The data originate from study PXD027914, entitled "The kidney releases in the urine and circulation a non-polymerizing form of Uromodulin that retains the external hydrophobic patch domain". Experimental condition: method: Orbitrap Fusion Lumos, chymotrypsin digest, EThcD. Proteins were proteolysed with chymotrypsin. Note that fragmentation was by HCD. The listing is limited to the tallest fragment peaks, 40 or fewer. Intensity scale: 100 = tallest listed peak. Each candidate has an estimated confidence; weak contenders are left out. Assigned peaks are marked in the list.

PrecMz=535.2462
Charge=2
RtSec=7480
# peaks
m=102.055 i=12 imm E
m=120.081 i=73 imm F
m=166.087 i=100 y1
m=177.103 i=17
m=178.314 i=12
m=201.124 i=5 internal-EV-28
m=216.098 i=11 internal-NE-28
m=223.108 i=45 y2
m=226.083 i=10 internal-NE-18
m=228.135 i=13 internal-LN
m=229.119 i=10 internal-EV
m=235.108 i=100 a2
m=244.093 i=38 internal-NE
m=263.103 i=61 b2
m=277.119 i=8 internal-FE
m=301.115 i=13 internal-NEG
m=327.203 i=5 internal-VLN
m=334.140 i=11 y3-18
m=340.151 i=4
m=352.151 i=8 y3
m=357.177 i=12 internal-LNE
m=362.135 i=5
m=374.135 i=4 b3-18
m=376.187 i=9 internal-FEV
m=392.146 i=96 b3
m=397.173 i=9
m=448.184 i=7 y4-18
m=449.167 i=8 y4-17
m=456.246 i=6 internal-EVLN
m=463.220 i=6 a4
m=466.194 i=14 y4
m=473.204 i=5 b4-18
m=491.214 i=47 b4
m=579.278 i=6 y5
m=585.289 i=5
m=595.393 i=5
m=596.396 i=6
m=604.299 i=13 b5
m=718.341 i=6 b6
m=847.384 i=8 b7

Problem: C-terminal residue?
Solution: Residue: phenylalanine (F).

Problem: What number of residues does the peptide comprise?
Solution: The peptide has 9 residues.

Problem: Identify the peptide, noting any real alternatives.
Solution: DFEVLNEGF [high, 99%]

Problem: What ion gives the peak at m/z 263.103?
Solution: That's b2 at m/z 263.103, in other words the first 2 residues (DF), charge 1+.

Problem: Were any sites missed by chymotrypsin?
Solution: Missed sites: 2, after F2 and L5.